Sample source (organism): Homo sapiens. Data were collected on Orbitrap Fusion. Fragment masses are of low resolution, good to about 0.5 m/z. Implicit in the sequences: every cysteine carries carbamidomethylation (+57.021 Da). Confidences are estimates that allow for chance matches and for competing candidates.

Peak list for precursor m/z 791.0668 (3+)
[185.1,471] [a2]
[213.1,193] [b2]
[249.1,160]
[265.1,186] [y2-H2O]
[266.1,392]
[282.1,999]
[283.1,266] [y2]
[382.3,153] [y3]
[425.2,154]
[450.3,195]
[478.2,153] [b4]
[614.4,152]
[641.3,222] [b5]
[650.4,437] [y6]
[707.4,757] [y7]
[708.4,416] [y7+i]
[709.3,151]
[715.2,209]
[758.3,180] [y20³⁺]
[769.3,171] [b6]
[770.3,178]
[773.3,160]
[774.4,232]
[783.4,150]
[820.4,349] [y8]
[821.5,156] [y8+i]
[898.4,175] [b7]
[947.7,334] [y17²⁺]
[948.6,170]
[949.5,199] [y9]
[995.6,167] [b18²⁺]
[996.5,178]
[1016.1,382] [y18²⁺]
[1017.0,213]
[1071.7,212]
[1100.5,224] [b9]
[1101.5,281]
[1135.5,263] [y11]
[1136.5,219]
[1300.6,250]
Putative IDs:
* VLQHYQESDK[Label:13C(6)15N(2)]GEELGPGNVQK[Label:13C(6)15N(2)]	99%
Monoisotopic mass: 2370.1787 Da
Bonds covered: 15 of 20
Protein: Mitochondrial carrier homolog 2 (MTCH2, Q9Y6C9)
Residues: 91-111
Species: Homo sapiens
Residues the ladder does not order: S8-D9, G11-E12, P16-N18, Q20-K21